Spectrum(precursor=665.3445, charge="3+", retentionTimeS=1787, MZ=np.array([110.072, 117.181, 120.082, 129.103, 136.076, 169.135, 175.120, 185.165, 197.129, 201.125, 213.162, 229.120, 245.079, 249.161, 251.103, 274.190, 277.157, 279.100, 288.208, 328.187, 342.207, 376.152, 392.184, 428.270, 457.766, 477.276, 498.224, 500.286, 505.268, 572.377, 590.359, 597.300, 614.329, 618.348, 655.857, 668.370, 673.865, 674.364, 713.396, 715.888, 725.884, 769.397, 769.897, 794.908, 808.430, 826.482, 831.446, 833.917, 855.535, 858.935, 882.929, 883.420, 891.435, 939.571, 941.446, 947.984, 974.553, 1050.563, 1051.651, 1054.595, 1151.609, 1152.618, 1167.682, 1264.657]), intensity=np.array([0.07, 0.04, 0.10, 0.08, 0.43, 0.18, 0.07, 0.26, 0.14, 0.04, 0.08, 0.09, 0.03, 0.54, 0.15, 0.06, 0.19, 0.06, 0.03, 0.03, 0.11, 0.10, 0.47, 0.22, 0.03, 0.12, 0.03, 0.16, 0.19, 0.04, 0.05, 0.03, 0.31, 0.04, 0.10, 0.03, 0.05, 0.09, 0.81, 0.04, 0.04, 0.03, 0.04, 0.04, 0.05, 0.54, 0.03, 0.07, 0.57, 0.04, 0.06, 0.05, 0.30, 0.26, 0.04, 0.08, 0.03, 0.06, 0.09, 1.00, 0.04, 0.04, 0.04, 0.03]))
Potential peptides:
* VIDESDALTNKLYDEIR (confidence 0.99)
Elemental formula: C86H140N22O32; Calculated monoisotopic mass: 1993.0004 Da; Error: +5.6 ppm; Cleavages seen: 11 of 16; Taxon: Acididesulfobacillus acetoxydans
Fragment matches: immonium Y (136.076), y1 (175.120), a2 (185.165), b2 (213.162), y2 (288.208), b3 (328.187), y11^2 (668.370), y12^2 (725.884), y13^2 (769.397), y13^2 13C (769.897), y6 (808.430), y14^2 (833.917), y15-NH3^2 (882.929), y15^2 (891.435), y16^2 (947.984), y8 (1050.563), y9 (1151.609), y9 13C (1152.618)
Probable second peptide in the scan: YIDLIVNPEVR (2+, m/z 665.88): y2 (274.190), b2 (277.157), b3 (392.184), y4 (500.286), b4 (505.268), y5 (614.329), b5 (618.348), y6 (713.396), y7 (826.482), y8 (939.571), y9 (1054.595), y10 (1167.682)

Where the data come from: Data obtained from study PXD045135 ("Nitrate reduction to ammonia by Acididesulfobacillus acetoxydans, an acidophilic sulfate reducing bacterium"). The sample analysed here came from Acididesulfobacillus acetoxydans. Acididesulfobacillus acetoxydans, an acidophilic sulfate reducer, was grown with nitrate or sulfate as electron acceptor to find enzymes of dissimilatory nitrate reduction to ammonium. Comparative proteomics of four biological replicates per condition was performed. The enzyme used for digestion was trypsin. Fragmentation by HCD; spectra measured on Orbitrap Exploris 480.